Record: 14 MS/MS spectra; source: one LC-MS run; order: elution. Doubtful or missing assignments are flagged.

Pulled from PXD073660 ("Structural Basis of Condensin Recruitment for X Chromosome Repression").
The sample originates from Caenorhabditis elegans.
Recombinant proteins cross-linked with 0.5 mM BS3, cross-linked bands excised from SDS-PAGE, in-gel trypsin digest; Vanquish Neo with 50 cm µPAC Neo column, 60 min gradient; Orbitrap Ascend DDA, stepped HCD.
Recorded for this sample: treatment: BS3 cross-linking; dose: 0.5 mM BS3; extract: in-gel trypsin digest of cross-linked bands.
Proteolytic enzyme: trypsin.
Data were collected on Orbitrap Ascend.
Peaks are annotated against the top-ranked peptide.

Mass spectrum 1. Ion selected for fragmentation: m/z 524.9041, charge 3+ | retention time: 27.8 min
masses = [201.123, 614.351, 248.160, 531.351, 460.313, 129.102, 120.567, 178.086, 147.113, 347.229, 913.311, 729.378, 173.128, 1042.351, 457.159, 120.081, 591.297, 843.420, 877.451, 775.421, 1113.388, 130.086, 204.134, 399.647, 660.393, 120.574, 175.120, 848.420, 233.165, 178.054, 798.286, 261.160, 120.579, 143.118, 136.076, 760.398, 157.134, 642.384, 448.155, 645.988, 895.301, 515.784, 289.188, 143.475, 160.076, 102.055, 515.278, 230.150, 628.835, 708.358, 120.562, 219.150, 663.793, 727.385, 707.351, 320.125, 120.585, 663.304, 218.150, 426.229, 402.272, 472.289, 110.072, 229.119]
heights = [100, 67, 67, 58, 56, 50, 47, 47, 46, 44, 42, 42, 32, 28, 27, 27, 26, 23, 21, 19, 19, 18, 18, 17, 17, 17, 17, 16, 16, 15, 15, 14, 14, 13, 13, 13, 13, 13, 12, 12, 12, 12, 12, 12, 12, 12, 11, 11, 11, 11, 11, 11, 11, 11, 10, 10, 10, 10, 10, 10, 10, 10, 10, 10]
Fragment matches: y_1 147.113; y_2 248.160; y_3 347.229; y_4 460.313; y_5 531.351; y_6 660.393; y_7 775.421; b_2 229.119; b_7 798.286; b_8 913.311; b_9 1042.351; b_10 1113.388; y_1-18 129.102; y_1-17 130.086; y_2-18 230.150; y_6-18 642.384; y_12-18(2+) 663.793; b_8-18 895.301; a_2 201.123; E immonium 102.055
Potential peptides:
- DIQSQSDDEALVTK + an aluminium ion in place of three protons (+23.958 Da) (site open) - 0.90

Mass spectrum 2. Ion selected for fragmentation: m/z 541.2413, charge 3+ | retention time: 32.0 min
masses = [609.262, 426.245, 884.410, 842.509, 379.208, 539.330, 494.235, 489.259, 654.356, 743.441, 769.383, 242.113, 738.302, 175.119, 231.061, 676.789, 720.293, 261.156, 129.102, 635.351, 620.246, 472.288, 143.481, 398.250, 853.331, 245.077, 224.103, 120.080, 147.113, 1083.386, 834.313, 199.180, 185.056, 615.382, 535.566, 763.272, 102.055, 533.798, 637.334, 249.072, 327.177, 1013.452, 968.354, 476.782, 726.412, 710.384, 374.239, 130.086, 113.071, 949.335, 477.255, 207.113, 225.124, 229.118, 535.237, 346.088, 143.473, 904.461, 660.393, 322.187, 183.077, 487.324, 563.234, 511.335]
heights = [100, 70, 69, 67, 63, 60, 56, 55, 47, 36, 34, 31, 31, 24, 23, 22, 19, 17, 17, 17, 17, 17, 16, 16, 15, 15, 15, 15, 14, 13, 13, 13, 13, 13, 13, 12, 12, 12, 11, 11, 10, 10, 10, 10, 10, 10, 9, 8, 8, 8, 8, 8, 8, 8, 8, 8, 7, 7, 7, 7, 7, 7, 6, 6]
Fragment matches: y_1 175.119; y_2 322.187; y_3 379.208; y_4 494.235; y_5 609.262; y_6 738.302; y_7 853.331; y_8 968.354; y_9 1083.386; b_2 327.177; b_3 426.245; b_4 539.330; b_5 654.356; b_6 769.383; b_7 884.410; b_8 1013.452; y_6-18 720.293; b_5-17 637.334; a_3 398.250; a_4 511.335; parent-18(3+) 535.237; parent-17(3+) 535.566; internal LD 229.118; internal DD 231.061; internal DE 245.077; internal DDD 346.088; E immonium 102.055; F immonium 120.080
Potential peptides:
- [Acetyl]-RQVLDDDEDDGFR - 0.85
Molecular formula: C66H100N20O28

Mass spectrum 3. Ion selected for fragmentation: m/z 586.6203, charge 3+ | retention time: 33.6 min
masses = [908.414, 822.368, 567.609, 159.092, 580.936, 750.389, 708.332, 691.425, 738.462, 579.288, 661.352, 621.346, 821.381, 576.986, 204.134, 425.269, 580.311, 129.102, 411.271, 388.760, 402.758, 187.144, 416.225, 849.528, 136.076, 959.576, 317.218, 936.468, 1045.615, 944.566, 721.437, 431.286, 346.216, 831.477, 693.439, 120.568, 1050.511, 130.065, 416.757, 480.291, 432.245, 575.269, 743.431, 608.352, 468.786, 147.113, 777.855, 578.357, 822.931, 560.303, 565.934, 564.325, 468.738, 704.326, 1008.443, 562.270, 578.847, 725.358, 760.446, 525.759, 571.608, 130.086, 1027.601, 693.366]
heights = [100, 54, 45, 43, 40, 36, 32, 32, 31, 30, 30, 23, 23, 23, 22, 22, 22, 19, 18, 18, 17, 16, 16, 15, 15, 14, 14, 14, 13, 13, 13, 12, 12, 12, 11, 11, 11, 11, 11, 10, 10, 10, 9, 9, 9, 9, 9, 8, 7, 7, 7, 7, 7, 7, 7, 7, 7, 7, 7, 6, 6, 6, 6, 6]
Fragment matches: no assignments
Potential peptides: unknown

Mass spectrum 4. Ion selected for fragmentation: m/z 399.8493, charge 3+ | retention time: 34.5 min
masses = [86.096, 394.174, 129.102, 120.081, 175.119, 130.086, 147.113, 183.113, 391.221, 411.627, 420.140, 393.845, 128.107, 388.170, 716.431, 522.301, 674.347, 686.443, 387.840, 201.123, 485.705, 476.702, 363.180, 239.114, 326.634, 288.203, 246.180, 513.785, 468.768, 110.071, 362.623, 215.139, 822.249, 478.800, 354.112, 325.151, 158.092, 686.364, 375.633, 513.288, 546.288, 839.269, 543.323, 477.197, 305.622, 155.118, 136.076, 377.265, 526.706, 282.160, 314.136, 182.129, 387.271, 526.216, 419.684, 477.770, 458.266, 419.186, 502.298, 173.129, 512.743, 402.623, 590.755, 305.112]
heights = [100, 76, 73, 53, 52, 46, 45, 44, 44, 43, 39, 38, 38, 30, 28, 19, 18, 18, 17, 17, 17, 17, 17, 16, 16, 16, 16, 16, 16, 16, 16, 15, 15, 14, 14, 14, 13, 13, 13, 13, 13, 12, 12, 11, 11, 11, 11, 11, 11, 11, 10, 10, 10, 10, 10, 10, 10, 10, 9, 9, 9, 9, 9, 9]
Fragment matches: y_1 147.113; y_2 246.180; y_5(2+) 314.136; y_8(2+) 485.705; b_7 839.269; y_1-18 129.102; y_1-17 130.086; y_5-17(2+) 305.622; y_7-18(2+) 419.186; y_8-18(2+) 476.702; b_3-18 325.151; b_7-17 822.249; parent-18(3+) 393.845; parent-17(3+) 394.174; L/I immonium 86.096
Potential peptides:
- QVDLDDDIVK with a calcium ion in place of two protons (+37.947 Da) (unlocalised) - 0.90

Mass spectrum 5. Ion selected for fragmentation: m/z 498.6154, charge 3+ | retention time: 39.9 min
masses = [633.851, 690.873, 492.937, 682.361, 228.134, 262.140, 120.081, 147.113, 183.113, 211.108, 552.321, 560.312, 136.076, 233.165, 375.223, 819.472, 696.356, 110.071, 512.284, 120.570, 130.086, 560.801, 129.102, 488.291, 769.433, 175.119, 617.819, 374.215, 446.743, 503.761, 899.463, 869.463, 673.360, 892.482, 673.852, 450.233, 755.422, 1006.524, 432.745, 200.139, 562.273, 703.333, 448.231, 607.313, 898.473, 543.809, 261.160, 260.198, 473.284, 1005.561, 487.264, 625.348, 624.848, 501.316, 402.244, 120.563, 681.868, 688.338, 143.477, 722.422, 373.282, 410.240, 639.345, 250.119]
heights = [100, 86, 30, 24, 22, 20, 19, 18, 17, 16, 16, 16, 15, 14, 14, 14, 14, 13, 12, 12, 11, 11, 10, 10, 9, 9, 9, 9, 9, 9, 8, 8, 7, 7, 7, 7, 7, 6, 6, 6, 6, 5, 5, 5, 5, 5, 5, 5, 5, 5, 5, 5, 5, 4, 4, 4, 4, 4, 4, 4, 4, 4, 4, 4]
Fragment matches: y_1 147.113; y_2 262.140; y_3 375.223; y_4 512.284; y_6 722.422; y_7 819.472; y_7(2+) 410.240; y_8(2+) 488.291; y_9(2+) 552.321; y_10(2+) 633.851; y_11(2+) 690.873; b_2 228.134; b_7 869.463; b_9(2+) 560.312; y_1-18 129.102; y_1-17 130.086; y_9-17(2+) 543.809; y_10-18(2+) 624.848; y_11-18(2+) 681.868; y_11-17(2+) 682.361; b_2-17 211.108; a_2 200.139; parent-17(3+) 492.937; internal YQR 448.231; internal NYQR 562.273; H immonium 110.071; Y immonium 136.076; y_10-18(2+) iso1 625.348
Potential peptides:
- LNYQRPPLHIDK - 0.90
Molecular formula: C68H108N20O18; Cleavage: one end was not made by the enzyme

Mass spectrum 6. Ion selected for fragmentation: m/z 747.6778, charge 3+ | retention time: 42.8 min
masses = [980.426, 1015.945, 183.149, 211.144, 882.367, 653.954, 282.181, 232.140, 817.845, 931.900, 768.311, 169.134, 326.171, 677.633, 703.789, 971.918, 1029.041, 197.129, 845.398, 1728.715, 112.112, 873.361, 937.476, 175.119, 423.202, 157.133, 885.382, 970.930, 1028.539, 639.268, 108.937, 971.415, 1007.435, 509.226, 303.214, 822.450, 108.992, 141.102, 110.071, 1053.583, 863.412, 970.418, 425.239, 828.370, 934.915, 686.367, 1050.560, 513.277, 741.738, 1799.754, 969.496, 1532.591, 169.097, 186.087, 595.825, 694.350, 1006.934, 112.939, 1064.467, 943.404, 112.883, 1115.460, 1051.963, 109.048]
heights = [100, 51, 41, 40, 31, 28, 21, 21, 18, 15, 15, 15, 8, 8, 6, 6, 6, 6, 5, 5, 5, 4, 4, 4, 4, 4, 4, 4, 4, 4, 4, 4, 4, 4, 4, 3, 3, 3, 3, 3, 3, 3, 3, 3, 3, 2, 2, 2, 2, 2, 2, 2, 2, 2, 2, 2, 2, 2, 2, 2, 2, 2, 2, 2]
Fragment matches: y_1 175.119; y_2 232.140; y_7 845.398; y_7(2+) 423.202; y_9(2+) 509.226; y_11(2+) 639.268; y_12(2+) 703.789; y_13(2+) 768.311; y_14(2+) 817.845; y_15(2+) 882.367; y_16(2+) 931.900; y_17(2+) 980.426; y_17(3+) 653.954; y_18(2+) 1015.945; y_18(3+) 677.633; b_2 211.144; b_3 282.181; y_7-17 828.370; y_8-17 943.404; y_15-18(2+) 873.361; y_17-18(2+) 971.415; y_17-17(2+) 971.918; y_18-18(2+) 1006.934; y_18-17(2+) 1007.435; a_1 112.112; a_2 183.149; internal AP-28 141.102; internal AP 169.097; internal PV-28 169.134; internal PV 197.129; internal PVE 326.171; internal PVEV 425.239
Potential peptides:
- [Delta:H(2)C(2)]-LAAPVEVEEMEGDNNRNDGR - 0.75

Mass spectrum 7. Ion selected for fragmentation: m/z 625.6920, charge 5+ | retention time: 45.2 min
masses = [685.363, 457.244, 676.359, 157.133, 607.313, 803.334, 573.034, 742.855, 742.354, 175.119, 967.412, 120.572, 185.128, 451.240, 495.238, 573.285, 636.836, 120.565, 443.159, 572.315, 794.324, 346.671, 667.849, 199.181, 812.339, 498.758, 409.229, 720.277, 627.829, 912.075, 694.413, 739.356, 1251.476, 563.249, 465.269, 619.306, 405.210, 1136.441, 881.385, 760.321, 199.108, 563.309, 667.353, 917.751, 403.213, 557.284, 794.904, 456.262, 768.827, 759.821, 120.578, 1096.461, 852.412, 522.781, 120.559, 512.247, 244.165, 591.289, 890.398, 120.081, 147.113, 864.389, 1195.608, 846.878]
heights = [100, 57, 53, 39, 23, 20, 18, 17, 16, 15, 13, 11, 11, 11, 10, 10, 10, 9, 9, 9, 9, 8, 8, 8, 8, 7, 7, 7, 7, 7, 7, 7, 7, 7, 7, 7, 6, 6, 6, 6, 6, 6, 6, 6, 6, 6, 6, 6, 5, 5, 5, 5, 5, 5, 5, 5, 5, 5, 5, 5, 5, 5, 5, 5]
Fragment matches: y_1 175.119; y_3(2+) 244.165; y_7(2+) 465.269; y_8(2+) 522.781; y_9(2+) 572.315; y_10(2+) 636.836; y_11(2+) 685.363; y_11(3+) 457.244; y_23(3+) 917.751; b_2 185.128; b_14(2+) 768.827; b_15(2+) 812.339; y_7-18(2+) 456.262; y_9-18(2+) 563.309; y_10-18(2+) 627.829; y_11-18(2+) 676.359; b_14-18(2+) 759.821; b_15-18(2+) 803.334; a_2 157.133; b_14-18(2+) iso1 760.321
Potential peptides:
- ALTSDDDRPYADTDSMPEVDLDVDRRR selected as M+1 - 0.90
Molecular formula: C127H203N39O51S

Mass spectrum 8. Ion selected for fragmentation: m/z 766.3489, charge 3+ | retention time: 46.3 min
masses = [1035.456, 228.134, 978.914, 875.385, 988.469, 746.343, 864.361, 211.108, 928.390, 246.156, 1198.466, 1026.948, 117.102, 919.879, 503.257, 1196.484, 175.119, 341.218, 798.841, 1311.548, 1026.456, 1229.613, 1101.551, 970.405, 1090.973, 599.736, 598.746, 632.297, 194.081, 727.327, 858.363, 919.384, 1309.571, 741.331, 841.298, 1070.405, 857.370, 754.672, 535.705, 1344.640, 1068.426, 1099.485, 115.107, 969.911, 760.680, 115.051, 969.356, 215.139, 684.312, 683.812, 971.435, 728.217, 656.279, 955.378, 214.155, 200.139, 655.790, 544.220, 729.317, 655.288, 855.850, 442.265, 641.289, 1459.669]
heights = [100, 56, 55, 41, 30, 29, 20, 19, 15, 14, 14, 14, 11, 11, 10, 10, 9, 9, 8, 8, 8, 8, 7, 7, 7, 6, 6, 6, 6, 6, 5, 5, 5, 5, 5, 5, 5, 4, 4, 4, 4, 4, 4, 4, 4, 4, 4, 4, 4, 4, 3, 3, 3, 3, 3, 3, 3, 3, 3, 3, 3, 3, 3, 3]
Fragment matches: y_1 175.119; y_2 246.156; y_4 503.257; y_5 632.297; y_6 746.343; y_7 875.385; y_8 988.469; y_9 1101.551; y_10 1229.613; y_11 1344.640; y_12(2+) 741.331; y_13(2+) 798.841; y_14(2+) 864.361; y_15(2+) 928.390; y_16(2+) 978.914; y_17(2+) 1035.456; y_18(2+) 1099.485; b_2 228.134; b_3 341.218; b_4 442.265; b_9 1068.426; b_10 1196.484; b_11 1309.571; y_6-17 729.317; y_7-18 857.370; y_7-17 858.363; y_8-17 971.435; y_14-17(2+) 855.850; y_15-18(2+) 919.384; y_15-17(2+) 919.879; y_16-18(2+) 969.911; y_16-17(2+) 970.405; y_17-18(2+) 1026.456; y_17-17(2+) 1026.948; y_18-17(2+) 1090.973; b_2-17 211.108; a_2 200.139; parent-17(3+) 760.680; internal LT 215.139
Potential peptides:
- VQLTQMDDDQLLENEQEAR plus a sodium ion in place of a proton (+21.982 Da), site not determined - 0.90

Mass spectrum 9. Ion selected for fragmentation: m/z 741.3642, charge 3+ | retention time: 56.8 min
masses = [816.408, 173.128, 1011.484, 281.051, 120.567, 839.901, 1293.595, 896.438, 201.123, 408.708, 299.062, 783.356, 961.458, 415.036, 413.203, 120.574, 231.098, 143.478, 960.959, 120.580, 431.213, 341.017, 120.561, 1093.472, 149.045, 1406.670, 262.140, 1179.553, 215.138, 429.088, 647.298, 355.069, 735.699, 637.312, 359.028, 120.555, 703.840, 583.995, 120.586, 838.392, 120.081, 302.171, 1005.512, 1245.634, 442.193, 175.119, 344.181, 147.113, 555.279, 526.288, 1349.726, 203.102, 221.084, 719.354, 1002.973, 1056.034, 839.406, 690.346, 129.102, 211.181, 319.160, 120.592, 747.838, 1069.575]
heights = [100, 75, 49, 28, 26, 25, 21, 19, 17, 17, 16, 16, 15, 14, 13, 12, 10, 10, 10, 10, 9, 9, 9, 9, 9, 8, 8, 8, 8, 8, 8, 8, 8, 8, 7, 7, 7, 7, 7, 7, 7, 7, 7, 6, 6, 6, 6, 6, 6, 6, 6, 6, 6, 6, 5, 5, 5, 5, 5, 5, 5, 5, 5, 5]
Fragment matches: y_1 147.113; y_2 262.140; y_6 719.354; y_7 816.408; y_7(2+) 408.708; y_13(2+) 747.838; y_14(2+) 783.356; y_15(2+) 839.901; y_16(2+) 896.438; y_17(2+) 960.959; y_18(2+) 1011.484; b_2 201.123; b_3 302.171; b_4 431.213; b_11 1179.553; b_12 1293.595; b_13 1406.670; y_1-18 129.102; y_18-17(2+) 1002.973; b_4-18 413.203; b_5-18 526.288; a_2 173.128; internal TE-28 203.102; internal IT 215.138; internal TE 231.098; internal ITE 344.181; internal PSEQ 442.193; internal PSEQI 555.279; y_17(2+) iso1 961.458
Potential peptides:
- SITEIIAEADNNIPSEQIDK with a sodium ion in place of a proton (+21.982 Da) (unlocalised) - 0.90

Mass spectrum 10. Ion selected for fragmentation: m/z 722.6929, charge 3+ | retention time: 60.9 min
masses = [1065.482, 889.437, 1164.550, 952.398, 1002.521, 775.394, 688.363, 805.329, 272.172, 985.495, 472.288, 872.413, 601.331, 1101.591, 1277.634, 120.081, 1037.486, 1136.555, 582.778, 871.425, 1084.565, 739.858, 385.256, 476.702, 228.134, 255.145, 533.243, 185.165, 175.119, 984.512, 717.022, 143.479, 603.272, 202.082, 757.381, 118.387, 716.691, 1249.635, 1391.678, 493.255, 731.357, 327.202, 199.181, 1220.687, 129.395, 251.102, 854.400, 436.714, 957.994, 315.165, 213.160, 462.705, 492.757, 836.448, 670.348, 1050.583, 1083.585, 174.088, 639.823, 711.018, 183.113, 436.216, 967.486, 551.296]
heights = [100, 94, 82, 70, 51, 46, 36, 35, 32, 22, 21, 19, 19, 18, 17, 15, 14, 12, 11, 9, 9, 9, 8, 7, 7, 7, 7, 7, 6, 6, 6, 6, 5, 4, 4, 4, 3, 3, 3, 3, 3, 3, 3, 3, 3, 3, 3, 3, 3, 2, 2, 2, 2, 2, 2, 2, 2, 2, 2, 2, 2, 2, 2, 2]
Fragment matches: y_1 175.119; y_2 272.172; y_3 385.256; y_4 472.288; y_5 601.331; y_6 688.363; y_7 775.394; y_8 889.437; y_9 1002.521; y_10 1101.591; y_10(2+) 551.296; b_4 603.272; b_6 805.329; b_7 952.398; b_7(2+) 476.702; b_8 1065.482; b_8(2+) 533.243; b_9 1164.550; b_9(2+) 582.778; b_10 1277.634; b_11 1391.678; b_12(2+) 739.858; y_2-17 255.145; y_4-17(2+) 228.134; y_6-18 670.348; y_7-18 757.381; y_8-18 871.425; y_8-17 872.413; y_8-18(2+) 436.216; y_8-17(2+) 436.714; y_9-18 984.512; y_9-17 985.495; y_9-18(2+) 492.757; y_9-17(2+) 493.255; y_10-18 1083.585; y_10-17 1084.565; a_8 1037.486; a_9 1136.555; a_10 1249.635; parent-18(3+) 716.691; parent-17(3+) 717.022; internal NS-28 174.088; internal IV-28 185.165; internal NS 202.082; internal IV 213.160; internal LNS 315.165; internal VLN 327.202; F immonium 120.081
Potential peptides:
- [Acetyl]-RSWMSDFIVLNSSESLPR - 0.25

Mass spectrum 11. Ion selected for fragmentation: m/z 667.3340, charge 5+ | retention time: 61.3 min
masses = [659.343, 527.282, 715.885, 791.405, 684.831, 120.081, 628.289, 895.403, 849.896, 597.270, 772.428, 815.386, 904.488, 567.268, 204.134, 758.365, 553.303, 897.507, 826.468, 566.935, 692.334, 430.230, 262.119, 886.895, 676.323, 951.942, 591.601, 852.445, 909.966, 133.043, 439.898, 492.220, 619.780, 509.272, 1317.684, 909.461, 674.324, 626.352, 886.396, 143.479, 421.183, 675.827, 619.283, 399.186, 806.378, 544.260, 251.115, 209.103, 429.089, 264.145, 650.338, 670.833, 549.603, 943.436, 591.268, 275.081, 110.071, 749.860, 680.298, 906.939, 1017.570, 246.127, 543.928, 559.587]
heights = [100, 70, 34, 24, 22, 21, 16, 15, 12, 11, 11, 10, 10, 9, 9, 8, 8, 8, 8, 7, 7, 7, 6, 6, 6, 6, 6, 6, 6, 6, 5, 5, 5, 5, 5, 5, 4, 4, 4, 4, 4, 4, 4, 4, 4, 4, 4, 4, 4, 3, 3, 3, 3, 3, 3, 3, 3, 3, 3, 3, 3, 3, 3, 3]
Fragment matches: y_2 204.134; y_4 430.230; y_5 527.282; y_5(2+) 264.145; y_6 626.352; y_8 826.468; y_9 897.507; y_11(2+) 553.303; y_13 1317.684; y_13(2+) 659.343; y_13(3+) 439.898; y_14(2+) 715.885; y_15(2+) 772.428; y_16(2+) 852.445; y_17(2+) 909.461; b_2 251.115; b_6 680.298; b_11(2+) 628.289; b_12(2+) 684.831; b_13(2+) 758.365; b_14(2+) 815.386; b_14(3+) 543.928; b_15(2+) 895.403; b_15(3+) 597.270; b_16(2+) 951.942; y_5-18 509.272; y_13-18(2+) 650.338; b_11-18(2+) 619.283; b_11-17(2+) 619.780; b_12-18(2+) 675.827; b_12-17(2+) 676.323; b_14-18(2+) 806.378; b_15-18(2+) 886.396; b_15-17(2+) 886.895; b_16-17(2+) 943.436; internal AH 209.103; internal FN 262.119; internal NC[Carbamidomethyl] 275.081; internal PDAH 421.183; internal PDAHA 492.220; H immonium 110.071; F immonium 120.081; C(cam) immonium 133.043; b_14(3+) iso1 544.260; y_17(2+) iso1 909.966
Potential peptides:
- [Acetyl]-AHESVNKDFGQIFNC[Carbamidomethyl]LLPDAHASLVPPEGK - 0.60

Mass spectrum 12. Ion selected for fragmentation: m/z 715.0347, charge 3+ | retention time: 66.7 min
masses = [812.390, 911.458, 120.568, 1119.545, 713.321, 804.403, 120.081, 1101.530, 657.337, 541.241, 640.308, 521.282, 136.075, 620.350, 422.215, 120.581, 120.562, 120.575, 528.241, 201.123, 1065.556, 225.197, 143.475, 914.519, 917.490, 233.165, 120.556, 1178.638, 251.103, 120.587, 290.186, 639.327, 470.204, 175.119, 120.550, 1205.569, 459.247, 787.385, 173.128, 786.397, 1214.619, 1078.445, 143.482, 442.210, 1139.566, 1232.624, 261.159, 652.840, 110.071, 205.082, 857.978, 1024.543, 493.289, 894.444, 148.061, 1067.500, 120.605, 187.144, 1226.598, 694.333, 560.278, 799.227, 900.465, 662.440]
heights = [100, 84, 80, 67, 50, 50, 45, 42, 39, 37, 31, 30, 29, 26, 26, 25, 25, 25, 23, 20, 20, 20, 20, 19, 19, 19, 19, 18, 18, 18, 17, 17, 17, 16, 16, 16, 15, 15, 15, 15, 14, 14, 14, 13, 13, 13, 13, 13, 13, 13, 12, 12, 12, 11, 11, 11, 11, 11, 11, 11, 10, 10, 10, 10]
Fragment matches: y_1 148.061; y_2 205.082; y_5 528.241; y_7 713.321; y_8 812.390; y_9 911.458; y_10 1024.543; y_11 1139.566; y_12 1226.598; b_6 657.337; b_7 804.403; b_8 917.490; b_10 1119.545; b_11 1232.624; b_4-17 470.204; b_5-17 541.241; b_6-18 639.327; b_6-17 640.308; b_7-18 786.397; b_7-17 787.385; b_8-17 900.465; b_10-18 1101.530; b_11-18 1214.619; internal LS-28 173.128; internal LS 201.123; internal FL-28 233.165; internal FL 261.159; internal VNAH 422.215; H immonium 110.071; F immonium 120.081
Potential peptides:
- QPNFAVFLSDIVVNAHVSGE - 0.99
Molecular formula: C97H147N25O30; Cleavage: one end was not made by the enzyme

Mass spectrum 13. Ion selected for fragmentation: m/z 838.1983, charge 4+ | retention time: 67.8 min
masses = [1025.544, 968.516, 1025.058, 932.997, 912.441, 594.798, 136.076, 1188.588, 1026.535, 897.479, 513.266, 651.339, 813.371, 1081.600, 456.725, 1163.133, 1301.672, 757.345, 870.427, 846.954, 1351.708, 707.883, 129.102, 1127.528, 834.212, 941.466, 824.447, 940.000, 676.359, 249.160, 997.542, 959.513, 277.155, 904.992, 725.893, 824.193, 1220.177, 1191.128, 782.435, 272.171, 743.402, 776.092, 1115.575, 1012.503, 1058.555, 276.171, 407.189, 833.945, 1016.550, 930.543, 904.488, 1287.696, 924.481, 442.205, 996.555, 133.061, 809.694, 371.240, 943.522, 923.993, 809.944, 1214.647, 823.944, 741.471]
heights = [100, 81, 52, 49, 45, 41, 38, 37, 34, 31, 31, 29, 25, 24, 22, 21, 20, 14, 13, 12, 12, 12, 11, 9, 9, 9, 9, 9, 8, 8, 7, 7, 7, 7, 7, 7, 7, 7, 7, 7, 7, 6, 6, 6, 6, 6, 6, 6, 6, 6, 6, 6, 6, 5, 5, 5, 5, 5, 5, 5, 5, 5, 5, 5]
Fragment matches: y_2 272.171; y_3 371.240; y_6 741.471; y_9 1115.575; y_10 1214.647; y_11 1351.708; y_11(2+) 676.359; y_12(2+) 725.893; y_13(2+) 782.435; y_14(2+) 846.954; y_15(2+) 897.479; y_16(2+) 932.997; y_17(2+) 968.516; y_18(2+) 1025.058; y_19(2+) 1081.600; y_20(2+) 1163.133; b_7 813.371; b_7(2+) 407.189; b_8 912.441; b_8(2+) 456.725; b_9(2+) 513.266; b_10 1188.588; b_10(2+) 594.798; b_11 1301.672; b_11(2+) 651.339; b_12(2+) 707.883; b_13(2+) 743.402; y_16-18(2+) 923.993; y_16-17(2+) 924.481; y_17-18(2+) 959.513; y_18-17(2+) 1016.550; parent-17(4+) 833.945; internal IY-28 249.160; internal IY 277.155; Y immonium 136.076
Potential peptides:
- DRPSVEEVIYLLAATELVHVD[Carbamidomethyl]SDKNKVPR - 0.45
- DRPSVEEVIYLLAATELVH[Carbamidomethyl]VDSDKNKVPR - 0.15
- DRPSVEEVIYLLAATELVHVDSD[Carbamidomethyl]KNKVPR - 0.10

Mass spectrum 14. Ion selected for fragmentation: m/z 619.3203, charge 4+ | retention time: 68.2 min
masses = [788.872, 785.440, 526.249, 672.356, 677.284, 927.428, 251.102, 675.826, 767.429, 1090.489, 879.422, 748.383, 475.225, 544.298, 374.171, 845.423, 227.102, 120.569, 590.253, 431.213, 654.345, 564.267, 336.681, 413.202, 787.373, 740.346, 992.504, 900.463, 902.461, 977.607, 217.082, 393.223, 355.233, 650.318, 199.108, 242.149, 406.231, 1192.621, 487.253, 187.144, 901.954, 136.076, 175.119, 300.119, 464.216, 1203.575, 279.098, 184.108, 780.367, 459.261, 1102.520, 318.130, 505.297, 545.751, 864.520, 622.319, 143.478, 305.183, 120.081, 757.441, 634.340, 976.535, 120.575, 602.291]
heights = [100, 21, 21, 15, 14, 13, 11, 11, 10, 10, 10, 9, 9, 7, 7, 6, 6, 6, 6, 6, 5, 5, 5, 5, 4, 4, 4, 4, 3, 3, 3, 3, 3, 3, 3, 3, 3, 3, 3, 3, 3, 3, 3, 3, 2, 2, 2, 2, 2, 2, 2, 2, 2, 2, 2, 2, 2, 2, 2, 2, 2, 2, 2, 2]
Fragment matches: y_1 175.119; y_4 475.225; y_5 590.253; y_6 677.284; y_8 927.428; y_8(2+) 464.216; y_9 1090.489; y_9(2+) 545.751; y_10 1203.575; y_10(2+) 602.291; y_11(2+) 675.826; y_12(2+) 740.346; y_13(2+) 788.872; y_13(3+) 526.249; y_14(2+) 845.423; y_15(2+) 901.954; b_2 217.082; b_3 318.130; b_4 431.213; b_5 544.298; b_6 672.356; b_7 785.440; b_3-18 300.119; b_4-18 413.202; b_6-18 654.345; b_7-18 767.429; a_7 757.441; internal PE-28 199.108; internal PE 227.102; internal IQ 242.149; internal IIQ 355.233; internal PEF 374.171; internal LPEF 487.253; internal PEFLY 650.318; internal PEFLYH 787.373; F immonium 120.081; Y immonium 136.076; y_15(2+) iso1 902.461
Potential peptides:
- TDTIIQLLPEFLYHLSN[Deamidated]GNER - 0.98
Molecular formula: C111H172N28O36